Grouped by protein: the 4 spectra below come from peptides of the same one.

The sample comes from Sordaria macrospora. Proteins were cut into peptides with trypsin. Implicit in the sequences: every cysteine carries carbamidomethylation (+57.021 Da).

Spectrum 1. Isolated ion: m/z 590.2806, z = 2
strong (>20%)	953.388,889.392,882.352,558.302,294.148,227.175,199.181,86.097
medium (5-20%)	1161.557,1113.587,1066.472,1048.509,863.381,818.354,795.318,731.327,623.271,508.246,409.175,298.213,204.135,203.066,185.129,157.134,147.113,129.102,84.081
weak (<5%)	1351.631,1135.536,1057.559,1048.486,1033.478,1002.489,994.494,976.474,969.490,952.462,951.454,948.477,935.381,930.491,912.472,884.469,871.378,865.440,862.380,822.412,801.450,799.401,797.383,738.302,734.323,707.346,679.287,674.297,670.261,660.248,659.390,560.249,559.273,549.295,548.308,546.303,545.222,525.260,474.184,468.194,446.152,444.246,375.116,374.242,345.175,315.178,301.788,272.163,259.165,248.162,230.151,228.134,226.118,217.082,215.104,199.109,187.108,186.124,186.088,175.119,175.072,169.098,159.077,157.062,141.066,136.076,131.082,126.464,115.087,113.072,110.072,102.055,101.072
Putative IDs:
1. ILASGDDVDM[+15.9949]K, 99%
Annotation: imm(K-NH3) (84.081), imm(L/I) (86.097), y1-H2O+ (129.102), int AS-CO (131.082), int AS-H2O (141.066), y1+ (147.113), int LA-CO (157.134), int AS (159.077), int LA (185.129), int DV-CO (187.108), a2+ (199.181), int DV (215.104), b2+ (227.175), y2-CH4SO+ (230.151), int LAS (272.163), y2+ (294.148), b3+ (298.213), y3-CH4SO+ (345.175), int SGDD (375.116), y3+ (409.175), y4-CH4SO+ (444.246), y9-H2O++ (468.194), y4+ (508.246), y5-CH4SO+ (559.273), y5+ (623.271), y6-CH4SO+ (674.297), y6+ (738.302), y7+ (795.318), y8-CH4SO+ (818.354), y8+ (882.352), y9-CH4SO+ (889.392), y9-H2O+ (935.381), y9+ (953.388), y10+ (1066.472)

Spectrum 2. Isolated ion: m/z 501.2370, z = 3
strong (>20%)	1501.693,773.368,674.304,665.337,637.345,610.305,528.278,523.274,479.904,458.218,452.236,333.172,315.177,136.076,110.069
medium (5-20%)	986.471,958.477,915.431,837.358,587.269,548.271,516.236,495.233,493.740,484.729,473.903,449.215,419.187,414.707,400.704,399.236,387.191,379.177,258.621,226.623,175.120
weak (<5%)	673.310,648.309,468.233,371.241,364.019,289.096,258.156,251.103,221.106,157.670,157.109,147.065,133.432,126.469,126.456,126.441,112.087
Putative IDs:
1. RLEEHYSAHGM[+15.9949]R, 99%
Annotation: imm(H) (110.069), imm(R-NH3) (112.087), imm(Y) (136.076), y1-H2O+ (157.109), y1+ (175.120), y4-CH4SO++ (226.623), int YS (251.103), y2-CH4SO+ (258.156), y4++ (258.621), y3-CH4SO+ (315.177), b5++ (333.172), a3+ (371.241), y3+ (379.177), y7-CH4SO++ (387.191), b3+ (399.236), b6++ (414.707), y7++ (419.187), b7-H2O++ (449.215), y4-CH4SO+ (452.236), b7++ (458.218), parent-CH4SO+++ (479.904), b8-H2O++ (484.729), b8++ (493.740), parent-H2O+++ (495.233), y4+ (516.236), y5-CH4SO+ (523.274), b4+ (528.278), y5+ (587.269), y6-CH4SO+ (610.305), a5+ (637.345), b5-NH3+ (648.309), b5+ (665.337), y11++ (673.310), y6+ (674.304), y7-CH4SO+ (773.368), y7+ (837.358), b7+ (915.431), a8+ (958.477), b8+ (986.471), parent+ (1501.693)

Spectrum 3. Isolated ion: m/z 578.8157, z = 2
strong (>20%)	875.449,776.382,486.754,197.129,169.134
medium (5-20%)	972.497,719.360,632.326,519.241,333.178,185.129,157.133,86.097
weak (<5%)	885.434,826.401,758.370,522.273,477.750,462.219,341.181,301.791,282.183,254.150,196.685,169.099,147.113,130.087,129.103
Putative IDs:
1. LAPVGSLGEGEK, 99%
Annotation: imm(L/I) (86.097), y1-H2O+ (129.103), y1-NH3+ (130.087), y1+ (147.113), a2+ (157.133), int AP (169.099), int PV-CO (169.134), b2+ (185.129), int PV (197.129), int PVG (254.150), b3+ (282.183), y3+ (333.178), int PVGS (341.181), y4+ (462.219), y10-H2O++ (477.750), y10++ (486.754), y5+ (519.241), y11++ (522.273), y6+ (632.326), y7+ (719.360), y8-H2O+ (758.370), y8+ (776.382), y9+ (875.449), y10+ (972.497)

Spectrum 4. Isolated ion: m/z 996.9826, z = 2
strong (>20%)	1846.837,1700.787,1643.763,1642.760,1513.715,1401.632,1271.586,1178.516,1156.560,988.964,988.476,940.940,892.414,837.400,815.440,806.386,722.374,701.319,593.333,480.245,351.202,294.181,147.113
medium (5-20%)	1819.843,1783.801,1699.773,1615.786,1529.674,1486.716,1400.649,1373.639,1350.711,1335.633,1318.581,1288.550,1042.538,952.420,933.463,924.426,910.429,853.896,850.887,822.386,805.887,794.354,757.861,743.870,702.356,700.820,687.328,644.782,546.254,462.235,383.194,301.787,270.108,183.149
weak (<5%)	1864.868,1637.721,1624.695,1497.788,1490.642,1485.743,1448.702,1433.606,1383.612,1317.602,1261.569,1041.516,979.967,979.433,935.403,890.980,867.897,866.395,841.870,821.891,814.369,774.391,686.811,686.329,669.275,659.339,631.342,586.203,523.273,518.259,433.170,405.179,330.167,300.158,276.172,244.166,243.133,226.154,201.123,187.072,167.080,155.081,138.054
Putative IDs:
1. LPGDYLRPEDDEIEGFK, 99%
Annotation: y1+ (147.113), int PG (155.081), a2+ (183.149), int EG (187.072), int EI (243.133), int PGD (270.108), y2-H2O+ (276.172), y2+ (294.181), y3+ (351.202), b4+ (383.194), int PGDY (433.170), y4-H2O+ (462.235), y4+ (480.245), a5+ (518.259), b5+ (546.254), int PEDDE (586.203), y5+ (593.333), a6+ (631.342), b6+ (659.339), b12++ (700.820), int PGDYLR (702.356), y6+ (722.374), y13++ (805.887), b7+ (815.440), b14++ (821.891), y7+ (837.400), b15-NH3++ (841.870), y8-NH3+ (935.403), y8+ (952.420), parent-NH3++ (988.476), b10+ (1156.560), y10+ (1178.516), b11+ (1271.586), y11-NH3+ (1317.602), b12-NH3+ (1383.612), b13+ (1513.715), b14+ (1642.760), b14+ isotope (1643.763), b15+ (1699.773), b16+ (1846.837)

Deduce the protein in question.
Cleavage and polyadenylation specificity factor subunit 5 (SMACR_01968, A0A8S8ZQR3).

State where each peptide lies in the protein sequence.
RLEEHYSAHGMR (58-69), LPGDYLRPEDDEIEGFK (98-114), LAPVGSLGEGEK (121-132), ILASGDDVDMK (247-257).

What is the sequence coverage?
20% of the sequence (52 out of 264 residues).